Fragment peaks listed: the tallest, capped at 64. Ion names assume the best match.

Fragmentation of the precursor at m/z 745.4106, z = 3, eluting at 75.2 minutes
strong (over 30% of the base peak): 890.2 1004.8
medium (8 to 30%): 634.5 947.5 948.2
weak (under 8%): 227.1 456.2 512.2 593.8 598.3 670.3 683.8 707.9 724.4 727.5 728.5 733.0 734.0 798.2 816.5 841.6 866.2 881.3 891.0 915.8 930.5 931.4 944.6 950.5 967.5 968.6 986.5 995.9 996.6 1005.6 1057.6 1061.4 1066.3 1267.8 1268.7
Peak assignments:
ion	m/z
y(6)	598.3
y(8) +AF	816.5
y(10) +LQ	1057.6
y(12) +PL	1267.8
y(12)++	634.5
y(15)++ +DLV	798.2
y(16)++ +S	841.6
y(17)++ +P	890.2
y(17)+++	593.8
y(18)++ +D	947.5
y(19)++ +N	1004.8
y(19)+++	670.3
y(20)+++ +I	707.9
b(4)	456.2
b(9)	967.5
b(9) M+1	968.6
y(12) M+1	1268.7
Top candidate: IINDPSDLVPLLQAFGSAVHK [0.99]
Modifications: none | Chemical formula: C102H164N26O30 | Theoretical neutral mass: 2233.2107 Da | Precursor mass error: -0.3 ppm | Cleavages seen: 10 of 20

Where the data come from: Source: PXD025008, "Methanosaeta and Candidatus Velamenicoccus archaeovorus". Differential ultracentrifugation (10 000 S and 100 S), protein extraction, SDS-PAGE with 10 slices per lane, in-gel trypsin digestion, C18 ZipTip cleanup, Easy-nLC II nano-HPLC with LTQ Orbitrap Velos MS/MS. Experimental condition: run type: fraction series; organism: Methanosaeta and Candidatus Velamenicoccus archaeovorus (enrichment culture); material: cells; medium: methanogenic medium with limonene as carbon source; fraction: gel slice 10. Proteins were subjected to digestion with trypsin. The measurements used LTQ Orbitrap Velos as the mass spectrometer and CID for fragmentation. Fragments were measured at unit resolution, so match them within 0.5 m/z.